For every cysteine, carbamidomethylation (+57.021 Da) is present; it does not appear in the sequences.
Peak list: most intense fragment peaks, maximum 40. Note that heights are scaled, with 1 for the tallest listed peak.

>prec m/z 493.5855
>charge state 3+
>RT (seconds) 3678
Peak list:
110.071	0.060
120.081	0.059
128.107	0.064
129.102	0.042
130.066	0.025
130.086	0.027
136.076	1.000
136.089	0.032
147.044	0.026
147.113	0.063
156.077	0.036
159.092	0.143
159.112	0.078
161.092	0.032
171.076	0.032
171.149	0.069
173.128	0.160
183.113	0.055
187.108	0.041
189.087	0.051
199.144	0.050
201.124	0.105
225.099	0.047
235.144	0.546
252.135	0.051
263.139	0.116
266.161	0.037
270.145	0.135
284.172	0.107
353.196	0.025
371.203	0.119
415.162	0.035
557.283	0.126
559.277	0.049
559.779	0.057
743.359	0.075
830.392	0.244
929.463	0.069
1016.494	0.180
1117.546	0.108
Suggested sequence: YVVTSVSWWSHK
Assignment confidence: 99%
Runners-up: none close
Chemical formula: C71H99N17O18; Precursor mass error: -0.5 ppm; Cleavages seen: 10 of 11; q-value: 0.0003; Organism: Homo sapiens
Marked peaks: 110.071 [immonium H], 129.102 [y1-H2O], 130.086 [y1-NH3], 136.076 [immonium Y], 147.113 [y1], 159.092 [immonium W], 159.112 [int(SV-CO)], 161.092 [int(TS-CO)], 171.076 [int(TS-H2O)], 171.149 [int(VV-CO)], 173.128 [int(VT-CO)], 183.113 [int(VT-H2O)], 187.108 [int(SV)], 189.087 [int(TS)], 199.144 [int(VV)], 201.124 [int(VT)], 225.099 [int(SH)], 235.144 [a2], 263.139 [b2], 266.161 [y2-H2O], 284.172 [y2], 353.196 [y3-H2O], 371.203 [y3], 557.283 [y4], 559.277 [y9++], 559.779 [y9++ isotope], 743.359 [y5], 830.392 [y6], 929.463 [y7], 1016.494 [y8], 1117.546 [y9]

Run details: The sample was sourced from Homo sapiens. The sample: material: laser-microdissected kidney biopsy tissue (FFPE); clinical group: idiopathic nephrotic syndrome. Digested with trypsin. Instrument: Orbitrap Exploris 480, HCD.